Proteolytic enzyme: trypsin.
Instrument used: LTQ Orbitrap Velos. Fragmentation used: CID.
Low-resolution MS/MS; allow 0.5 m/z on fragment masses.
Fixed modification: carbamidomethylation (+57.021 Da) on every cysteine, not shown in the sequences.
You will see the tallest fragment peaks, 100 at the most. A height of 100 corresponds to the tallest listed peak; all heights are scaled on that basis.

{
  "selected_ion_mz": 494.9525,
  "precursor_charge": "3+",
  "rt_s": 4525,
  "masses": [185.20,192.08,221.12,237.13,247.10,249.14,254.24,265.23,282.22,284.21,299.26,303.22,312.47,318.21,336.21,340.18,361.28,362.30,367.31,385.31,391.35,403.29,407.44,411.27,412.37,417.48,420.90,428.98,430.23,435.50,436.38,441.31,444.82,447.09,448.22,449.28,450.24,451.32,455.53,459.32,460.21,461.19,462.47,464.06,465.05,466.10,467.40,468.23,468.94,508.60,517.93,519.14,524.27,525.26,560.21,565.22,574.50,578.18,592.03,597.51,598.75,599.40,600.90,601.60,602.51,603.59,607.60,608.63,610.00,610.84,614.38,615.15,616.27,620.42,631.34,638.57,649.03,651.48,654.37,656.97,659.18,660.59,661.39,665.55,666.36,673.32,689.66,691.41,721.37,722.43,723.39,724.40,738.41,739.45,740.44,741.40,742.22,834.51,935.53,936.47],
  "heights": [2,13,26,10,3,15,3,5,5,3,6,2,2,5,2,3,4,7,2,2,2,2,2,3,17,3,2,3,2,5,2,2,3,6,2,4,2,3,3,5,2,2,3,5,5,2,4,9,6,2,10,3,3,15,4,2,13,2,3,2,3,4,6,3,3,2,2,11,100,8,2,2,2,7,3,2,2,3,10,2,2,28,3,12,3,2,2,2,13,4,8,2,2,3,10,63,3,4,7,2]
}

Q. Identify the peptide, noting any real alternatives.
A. YTALVTLTTQHVK[+8.0142]
Match probability: 0.99
Also possible: none found

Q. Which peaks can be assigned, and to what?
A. 237.13 is a(2) or y(2)-NH3, 254.24 is y(2), 265.23 is b(2), 336.21 is b(3), 391.35 is y(3), 449.28 is b(4), 468.23 is y(8)^2, 517.93 is y(9)^2, 574.50 is y(10)^2, 610.00 is y(11)^2, 620.42 is y(5), 660.59 is y(12)^2, 721.37 is y(6), 722.43 is y(6)+i, 834.51 is y(7), 935.53 is y(8), 936.47 is y(8)+i

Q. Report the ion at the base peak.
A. m/z: 610.00 | Ion: y(11)^2 | Description: the last 11 residues (ALVTLTTQHVK), charge 2+

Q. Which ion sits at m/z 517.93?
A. m/z 517.93, ion y(9)^2, the last 9 residues (VTLTTQHVK), charge 2+.

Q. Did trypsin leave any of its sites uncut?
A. There are none.